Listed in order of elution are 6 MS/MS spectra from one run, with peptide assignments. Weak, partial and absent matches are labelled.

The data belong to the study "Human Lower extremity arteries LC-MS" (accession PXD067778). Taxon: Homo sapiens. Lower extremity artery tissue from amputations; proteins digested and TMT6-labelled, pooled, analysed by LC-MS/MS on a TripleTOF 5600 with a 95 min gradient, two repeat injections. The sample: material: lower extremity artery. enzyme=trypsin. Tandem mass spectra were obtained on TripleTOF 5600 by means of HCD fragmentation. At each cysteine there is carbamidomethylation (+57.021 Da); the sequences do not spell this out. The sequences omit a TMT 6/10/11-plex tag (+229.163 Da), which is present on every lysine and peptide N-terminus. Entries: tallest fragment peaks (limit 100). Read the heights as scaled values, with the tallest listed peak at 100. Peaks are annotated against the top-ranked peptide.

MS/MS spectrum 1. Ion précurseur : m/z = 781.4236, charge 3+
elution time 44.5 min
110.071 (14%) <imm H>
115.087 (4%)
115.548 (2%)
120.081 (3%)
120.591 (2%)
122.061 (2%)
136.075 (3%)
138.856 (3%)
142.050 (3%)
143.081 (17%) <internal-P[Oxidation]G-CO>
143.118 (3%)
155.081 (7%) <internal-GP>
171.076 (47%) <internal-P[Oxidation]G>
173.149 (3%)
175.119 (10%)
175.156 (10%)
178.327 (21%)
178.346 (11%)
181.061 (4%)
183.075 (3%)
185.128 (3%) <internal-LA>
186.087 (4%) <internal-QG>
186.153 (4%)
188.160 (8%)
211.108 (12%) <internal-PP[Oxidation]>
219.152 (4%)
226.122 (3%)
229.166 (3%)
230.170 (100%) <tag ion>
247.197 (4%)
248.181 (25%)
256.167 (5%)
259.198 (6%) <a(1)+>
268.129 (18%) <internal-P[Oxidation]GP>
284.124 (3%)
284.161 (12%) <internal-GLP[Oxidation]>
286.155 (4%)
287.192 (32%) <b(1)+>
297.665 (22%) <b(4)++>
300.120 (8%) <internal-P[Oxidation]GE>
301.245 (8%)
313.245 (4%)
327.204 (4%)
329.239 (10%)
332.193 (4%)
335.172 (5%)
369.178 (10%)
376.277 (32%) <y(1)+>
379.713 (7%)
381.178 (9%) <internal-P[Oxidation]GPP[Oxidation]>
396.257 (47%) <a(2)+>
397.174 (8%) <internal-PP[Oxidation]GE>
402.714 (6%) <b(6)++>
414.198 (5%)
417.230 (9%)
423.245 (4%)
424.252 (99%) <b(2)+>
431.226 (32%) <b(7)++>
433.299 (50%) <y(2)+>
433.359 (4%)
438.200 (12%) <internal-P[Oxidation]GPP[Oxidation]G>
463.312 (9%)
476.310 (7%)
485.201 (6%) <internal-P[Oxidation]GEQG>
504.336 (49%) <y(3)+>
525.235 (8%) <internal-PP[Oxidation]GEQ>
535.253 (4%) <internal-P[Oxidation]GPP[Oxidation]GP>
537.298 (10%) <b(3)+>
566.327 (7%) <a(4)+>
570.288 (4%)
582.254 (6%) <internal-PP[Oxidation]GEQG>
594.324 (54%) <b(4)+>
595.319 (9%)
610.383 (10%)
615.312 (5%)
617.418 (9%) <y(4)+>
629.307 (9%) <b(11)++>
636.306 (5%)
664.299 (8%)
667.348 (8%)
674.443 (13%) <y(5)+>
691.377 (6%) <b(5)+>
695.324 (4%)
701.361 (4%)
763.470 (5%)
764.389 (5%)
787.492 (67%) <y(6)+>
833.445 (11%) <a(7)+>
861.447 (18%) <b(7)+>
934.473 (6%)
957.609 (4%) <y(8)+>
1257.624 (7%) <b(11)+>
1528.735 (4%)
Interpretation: GHP[Oxidation]GPP[Oxidation]GPP[Oxidation]GEQGLP[Oxidation]GLAGK (prob. 70%); else other (prob. 30%)

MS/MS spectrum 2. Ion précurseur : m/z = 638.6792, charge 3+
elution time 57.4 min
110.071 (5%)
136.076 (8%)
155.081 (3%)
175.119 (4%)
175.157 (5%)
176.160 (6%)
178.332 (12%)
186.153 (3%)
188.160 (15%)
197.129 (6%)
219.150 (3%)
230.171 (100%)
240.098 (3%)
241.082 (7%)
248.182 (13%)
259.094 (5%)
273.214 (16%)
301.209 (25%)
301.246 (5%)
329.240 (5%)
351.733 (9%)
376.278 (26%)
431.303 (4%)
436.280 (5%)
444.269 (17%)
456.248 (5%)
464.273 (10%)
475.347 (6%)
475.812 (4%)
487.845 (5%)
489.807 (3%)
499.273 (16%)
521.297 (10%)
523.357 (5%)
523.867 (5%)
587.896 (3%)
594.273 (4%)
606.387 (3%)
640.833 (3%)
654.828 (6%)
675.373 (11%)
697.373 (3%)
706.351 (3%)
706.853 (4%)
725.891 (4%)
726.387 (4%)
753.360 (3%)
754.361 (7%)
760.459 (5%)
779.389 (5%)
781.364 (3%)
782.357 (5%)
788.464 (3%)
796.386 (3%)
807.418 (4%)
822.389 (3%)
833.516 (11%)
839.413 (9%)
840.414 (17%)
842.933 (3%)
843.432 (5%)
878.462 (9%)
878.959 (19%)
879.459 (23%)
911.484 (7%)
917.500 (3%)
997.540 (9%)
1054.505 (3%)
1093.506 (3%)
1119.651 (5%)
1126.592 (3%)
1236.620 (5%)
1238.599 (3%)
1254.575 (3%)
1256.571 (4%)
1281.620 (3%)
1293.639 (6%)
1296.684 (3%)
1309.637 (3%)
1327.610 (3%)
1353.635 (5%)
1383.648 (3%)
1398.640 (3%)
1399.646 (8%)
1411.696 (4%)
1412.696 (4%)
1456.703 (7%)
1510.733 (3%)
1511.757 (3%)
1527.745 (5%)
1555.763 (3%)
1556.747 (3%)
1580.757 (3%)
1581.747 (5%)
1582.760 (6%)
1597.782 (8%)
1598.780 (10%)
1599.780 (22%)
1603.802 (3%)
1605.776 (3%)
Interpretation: no confident match

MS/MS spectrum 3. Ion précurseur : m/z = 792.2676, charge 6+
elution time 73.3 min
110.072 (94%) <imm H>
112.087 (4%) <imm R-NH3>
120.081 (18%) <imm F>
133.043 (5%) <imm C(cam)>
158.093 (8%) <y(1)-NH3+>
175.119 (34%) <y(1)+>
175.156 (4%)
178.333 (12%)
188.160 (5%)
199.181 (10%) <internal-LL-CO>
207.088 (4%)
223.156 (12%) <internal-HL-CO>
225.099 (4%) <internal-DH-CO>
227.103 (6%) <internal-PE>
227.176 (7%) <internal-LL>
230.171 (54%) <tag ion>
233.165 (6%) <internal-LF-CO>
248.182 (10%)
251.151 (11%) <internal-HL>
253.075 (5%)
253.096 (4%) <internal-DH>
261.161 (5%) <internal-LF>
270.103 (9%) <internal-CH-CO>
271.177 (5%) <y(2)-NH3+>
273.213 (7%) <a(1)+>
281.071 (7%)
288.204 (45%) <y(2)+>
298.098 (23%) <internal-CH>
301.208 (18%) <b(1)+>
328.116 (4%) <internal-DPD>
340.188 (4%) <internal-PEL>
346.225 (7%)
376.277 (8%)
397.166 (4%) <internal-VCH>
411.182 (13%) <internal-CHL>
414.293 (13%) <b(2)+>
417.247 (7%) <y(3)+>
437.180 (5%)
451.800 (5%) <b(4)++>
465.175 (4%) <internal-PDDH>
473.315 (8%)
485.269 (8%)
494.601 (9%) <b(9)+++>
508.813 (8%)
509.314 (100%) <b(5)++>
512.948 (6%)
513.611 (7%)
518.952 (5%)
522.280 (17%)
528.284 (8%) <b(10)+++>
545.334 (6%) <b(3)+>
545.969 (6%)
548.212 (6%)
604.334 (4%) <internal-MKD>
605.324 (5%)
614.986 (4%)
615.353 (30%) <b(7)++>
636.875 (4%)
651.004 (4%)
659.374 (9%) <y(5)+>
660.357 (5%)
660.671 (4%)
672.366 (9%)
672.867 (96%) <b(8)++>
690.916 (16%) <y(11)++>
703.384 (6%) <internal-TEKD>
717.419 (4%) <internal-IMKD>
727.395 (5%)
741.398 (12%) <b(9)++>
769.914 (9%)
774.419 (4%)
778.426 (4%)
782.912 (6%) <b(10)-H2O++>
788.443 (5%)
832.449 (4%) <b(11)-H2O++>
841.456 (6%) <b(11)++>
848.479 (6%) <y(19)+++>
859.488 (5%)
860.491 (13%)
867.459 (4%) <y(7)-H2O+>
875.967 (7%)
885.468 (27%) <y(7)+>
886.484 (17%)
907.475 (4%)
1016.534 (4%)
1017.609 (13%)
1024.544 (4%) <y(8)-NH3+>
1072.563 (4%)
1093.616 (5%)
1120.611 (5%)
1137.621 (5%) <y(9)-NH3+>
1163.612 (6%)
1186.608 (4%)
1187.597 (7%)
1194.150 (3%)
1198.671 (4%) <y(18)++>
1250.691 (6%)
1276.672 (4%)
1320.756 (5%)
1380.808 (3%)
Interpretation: AIMKDPDDHTVCHLLFANQTEKDILLRPELEELR selected as M+1 (prob. 98%)
Modifications: only the fixed ones | Residues the ladder does not order: P6-D7, C12-L15, A17-D23, I24-R27, P28-E29, L30-E31

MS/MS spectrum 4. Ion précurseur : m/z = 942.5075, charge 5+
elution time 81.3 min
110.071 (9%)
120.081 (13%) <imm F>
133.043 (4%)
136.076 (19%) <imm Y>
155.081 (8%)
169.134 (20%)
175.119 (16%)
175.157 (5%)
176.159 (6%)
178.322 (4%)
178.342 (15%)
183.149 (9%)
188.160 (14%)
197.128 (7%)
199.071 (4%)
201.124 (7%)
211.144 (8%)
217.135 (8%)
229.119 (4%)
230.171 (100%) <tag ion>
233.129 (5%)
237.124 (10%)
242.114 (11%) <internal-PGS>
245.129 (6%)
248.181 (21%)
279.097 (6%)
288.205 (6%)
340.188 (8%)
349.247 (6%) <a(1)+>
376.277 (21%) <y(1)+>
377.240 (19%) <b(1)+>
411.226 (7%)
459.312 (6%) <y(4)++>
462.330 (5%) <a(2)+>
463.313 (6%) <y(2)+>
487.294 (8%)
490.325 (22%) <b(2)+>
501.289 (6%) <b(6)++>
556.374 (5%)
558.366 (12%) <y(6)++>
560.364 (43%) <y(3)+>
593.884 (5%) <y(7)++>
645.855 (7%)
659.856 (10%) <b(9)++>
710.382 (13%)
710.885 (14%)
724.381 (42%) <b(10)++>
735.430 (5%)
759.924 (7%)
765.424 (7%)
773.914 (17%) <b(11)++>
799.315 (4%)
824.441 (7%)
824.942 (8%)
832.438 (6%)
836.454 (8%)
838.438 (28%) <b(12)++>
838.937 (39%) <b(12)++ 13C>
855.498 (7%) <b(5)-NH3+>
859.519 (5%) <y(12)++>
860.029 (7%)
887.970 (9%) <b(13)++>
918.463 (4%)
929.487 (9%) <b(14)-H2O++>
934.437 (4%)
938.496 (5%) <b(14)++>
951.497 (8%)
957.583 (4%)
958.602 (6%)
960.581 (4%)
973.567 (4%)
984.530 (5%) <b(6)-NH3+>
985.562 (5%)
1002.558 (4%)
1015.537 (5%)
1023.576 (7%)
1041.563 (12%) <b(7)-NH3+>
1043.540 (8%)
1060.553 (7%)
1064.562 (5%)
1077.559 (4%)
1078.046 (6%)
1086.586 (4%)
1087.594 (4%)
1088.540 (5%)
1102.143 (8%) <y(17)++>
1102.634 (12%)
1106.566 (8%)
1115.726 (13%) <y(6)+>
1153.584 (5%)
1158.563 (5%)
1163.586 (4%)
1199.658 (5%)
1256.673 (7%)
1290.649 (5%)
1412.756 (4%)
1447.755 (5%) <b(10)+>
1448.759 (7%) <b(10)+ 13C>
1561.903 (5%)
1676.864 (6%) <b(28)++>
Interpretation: FLPREEGPYEVEVTYDGVPVPGSPFPLEAVAPTKPSK plus a sodium ion in place of a proton (+21.982 Da), site not determined (prob. 90%)

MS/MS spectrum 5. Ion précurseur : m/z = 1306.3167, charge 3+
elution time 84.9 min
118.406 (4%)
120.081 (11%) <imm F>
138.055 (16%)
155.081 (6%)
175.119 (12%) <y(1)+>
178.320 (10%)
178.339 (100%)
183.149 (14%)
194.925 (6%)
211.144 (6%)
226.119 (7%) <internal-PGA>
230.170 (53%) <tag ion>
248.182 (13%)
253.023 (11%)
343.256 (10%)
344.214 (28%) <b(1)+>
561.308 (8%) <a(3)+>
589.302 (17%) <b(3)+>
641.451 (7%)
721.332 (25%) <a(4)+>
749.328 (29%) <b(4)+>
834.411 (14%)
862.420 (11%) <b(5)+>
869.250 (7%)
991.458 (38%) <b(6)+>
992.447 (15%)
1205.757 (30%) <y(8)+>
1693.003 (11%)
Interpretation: NMNCIEMGGNPLENSGFEPGAFDGLKLNYLR selected as M+1 (prob. 55%); else other (prob. 45%)

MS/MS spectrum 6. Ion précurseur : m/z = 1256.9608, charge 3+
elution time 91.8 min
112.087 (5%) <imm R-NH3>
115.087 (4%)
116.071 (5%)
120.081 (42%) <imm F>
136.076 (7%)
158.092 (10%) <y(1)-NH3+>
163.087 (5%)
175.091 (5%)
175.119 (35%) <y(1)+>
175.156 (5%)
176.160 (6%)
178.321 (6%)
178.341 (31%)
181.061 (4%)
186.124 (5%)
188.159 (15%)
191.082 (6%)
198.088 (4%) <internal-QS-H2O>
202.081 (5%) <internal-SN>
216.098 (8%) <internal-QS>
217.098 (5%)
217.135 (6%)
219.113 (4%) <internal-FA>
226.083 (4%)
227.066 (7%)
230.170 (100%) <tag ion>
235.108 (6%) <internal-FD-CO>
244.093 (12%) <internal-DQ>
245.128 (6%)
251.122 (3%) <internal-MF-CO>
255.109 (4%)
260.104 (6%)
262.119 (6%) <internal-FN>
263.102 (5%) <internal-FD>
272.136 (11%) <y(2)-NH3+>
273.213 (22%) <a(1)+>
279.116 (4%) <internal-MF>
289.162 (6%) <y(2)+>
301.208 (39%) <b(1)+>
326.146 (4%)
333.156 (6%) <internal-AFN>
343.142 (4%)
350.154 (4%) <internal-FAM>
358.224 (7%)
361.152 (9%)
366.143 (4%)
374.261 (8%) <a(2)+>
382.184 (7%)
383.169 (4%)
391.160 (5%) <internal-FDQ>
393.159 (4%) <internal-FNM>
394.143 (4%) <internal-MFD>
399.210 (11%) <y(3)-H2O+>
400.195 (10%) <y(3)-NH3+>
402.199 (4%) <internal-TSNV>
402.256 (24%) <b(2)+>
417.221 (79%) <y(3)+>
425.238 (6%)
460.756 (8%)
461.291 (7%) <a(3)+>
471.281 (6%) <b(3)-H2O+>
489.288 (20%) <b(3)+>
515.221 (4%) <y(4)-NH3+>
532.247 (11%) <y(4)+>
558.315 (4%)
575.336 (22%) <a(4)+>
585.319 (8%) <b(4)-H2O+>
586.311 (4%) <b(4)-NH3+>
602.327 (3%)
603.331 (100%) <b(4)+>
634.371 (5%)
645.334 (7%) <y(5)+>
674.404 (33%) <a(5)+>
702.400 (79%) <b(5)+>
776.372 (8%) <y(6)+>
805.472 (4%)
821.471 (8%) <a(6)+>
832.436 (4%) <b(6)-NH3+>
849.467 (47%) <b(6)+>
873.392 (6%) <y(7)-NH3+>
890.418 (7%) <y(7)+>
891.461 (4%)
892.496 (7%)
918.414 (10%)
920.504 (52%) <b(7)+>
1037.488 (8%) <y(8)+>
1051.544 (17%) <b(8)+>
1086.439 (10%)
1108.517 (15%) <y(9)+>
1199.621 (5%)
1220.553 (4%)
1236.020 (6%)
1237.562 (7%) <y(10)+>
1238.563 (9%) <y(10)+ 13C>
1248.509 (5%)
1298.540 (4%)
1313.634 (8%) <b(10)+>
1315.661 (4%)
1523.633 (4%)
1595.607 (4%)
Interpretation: ATSNVFAMFDQSQIQEFKEAFNMIDQNR selected as M+1 (prob. 95%)
Modifications: only the fixed ones | Residues the ladder does not order: F9-D10, Q11-K18